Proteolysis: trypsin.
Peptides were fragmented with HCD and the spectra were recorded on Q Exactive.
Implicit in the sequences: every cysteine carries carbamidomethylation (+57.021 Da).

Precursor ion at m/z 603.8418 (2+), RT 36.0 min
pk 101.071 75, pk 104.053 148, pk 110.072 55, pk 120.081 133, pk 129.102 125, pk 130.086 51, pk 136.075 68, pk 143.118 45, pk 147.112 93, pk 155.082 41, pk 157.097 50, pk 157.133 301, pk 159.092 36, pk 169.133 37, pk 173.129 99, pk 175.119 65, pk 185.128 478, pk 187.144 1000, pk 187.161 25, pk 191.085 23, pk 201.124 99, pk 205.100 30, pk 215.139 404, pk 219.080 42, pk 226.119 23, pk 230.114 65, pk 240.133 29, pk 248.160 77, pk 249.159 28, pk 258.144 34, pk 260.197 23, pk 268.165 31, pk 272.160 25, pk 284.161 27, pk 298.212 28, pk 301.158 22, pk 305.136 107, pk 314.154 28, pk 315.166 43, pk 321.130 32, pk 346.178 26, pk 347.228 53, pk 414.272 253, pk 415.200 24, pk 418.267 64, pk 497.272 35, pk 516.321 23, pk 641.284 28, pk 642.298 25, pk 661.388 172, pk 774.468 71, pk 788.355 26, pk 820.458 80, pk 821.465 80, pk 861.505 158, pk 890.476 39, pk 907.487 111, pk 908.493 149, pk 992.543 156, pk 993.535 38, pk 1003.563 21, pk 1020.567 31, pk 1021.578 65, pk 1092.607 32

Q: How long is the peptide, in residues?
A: Residues: 12.

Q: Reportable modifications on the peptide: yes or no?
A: None.

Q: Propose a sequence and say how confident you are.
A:
* TLMSLGSVAVTK (confident, 99%)

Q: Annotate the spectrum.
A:
* 187.144 = a2
* 215.139 = b2
* 661.388 = y7
* 861.505 = y9
* 992.543 = y10
* 104.053 = M immonium
* 129.102 = y1-H2O
* 173.129 = int(SL-CO)
* 201.124 = int(SL)
* 147.112 = y1
* 248.160 = y2
* 774.468 = y8
* 418.267 = y4
* 347.228 = y3
* 130.086 = y1-NH3
* 315.166 = int(GSVA)
* 219.080 = int(MS)
* 258.144 = int(SLG)
* 240.133 = int(SLG-H2O)
* 346.178 = b3
* 272.160 = int(AVT)
* 415.200 = b4-H2O
* 191.085 = int(MS-CO)
Further peaks fit a co-eluting peptide: IALSGTFTPGIK, 2+, precursor 602.85. Ions: b2 185.128, y2 260.197, b3 298.212, y4 414.272, y8 820.458, y9 907.487, y10 1020.567